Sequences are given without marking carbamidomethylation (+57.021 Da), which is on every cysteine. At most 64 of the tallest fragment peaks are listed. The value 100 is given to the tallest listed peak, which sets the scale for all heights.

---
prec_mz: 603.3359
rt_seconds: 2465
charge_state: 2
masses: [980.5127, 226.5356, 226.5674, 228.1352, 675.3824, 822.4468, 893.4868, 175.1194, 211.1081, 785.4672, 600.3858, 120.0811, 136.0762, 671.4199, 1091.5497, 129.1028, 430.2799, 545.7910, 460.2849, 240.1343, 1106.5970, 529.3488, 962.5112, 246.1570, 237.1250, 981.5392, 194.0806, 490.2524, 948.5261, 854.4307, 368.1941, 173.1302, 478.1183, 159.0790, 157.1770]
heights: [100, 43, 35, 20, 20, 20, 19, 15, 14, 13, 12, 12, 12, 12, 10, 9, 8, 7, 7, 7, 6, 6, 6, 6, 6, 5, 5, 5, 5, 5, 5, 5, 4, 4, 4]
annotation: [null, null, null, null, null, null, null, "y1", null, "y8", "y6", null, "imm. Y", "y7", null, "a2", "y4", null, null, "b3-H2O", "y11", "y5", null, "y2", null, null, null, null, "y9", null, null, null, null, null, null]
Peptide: VGTYNAAVLAAR (very high)
Mods: none
Elemental formula: C53H88N16O16
Monoisotopic mass: 1204.6564 Da
Precursor mass error: +0.7 ppm
Cleavages seen: 9 of 11
Observed mass: 1204.657 Da
Residues whose order the peaks leave open: G2-T3, L9-A10

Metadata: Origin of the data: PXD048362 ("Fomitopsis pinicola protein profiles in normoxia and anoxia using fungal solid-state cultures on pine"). Sample: Fomitopsis pinicola. Protease: trypsin. Run on Orbitrap Exploris 480.